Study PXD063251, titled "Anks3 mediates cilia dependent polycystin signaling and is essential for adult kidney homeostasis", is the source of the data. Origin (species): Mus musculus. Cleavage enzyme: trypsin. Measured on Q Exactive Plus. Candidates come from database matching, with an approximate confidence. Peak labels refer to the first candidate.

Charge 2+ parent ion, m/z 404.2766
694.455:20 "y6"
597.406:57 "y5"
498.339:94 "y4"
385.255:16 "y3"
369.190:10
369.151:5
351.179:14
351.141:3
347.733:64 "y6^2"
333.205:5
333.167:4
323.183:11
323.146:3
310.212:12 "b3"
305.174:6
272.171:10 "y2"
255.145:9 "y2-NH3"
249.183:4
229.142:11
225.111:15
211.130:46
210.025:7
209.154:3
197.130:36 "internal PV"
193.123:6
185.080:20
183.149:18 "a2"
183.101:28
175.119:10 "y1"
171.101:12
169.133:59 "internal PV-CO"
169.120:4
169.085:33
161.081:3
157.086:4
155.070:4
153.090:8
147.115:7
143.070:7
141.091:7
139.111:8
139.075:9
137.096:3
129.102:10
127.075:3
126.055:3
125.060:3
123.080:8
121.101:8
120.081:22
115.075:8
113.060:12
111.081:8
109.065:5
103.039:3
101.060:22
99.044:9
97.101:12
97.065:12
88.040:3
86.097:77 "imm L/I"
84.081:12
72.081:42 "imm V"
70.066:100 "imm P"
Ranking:
  LPVLLPR, near certain
Calculated monoisotopic mass: 806.5378 Da
Mass error: +1.0 ppm
Explained intensity: 57%
Bonds covered: 6 of 6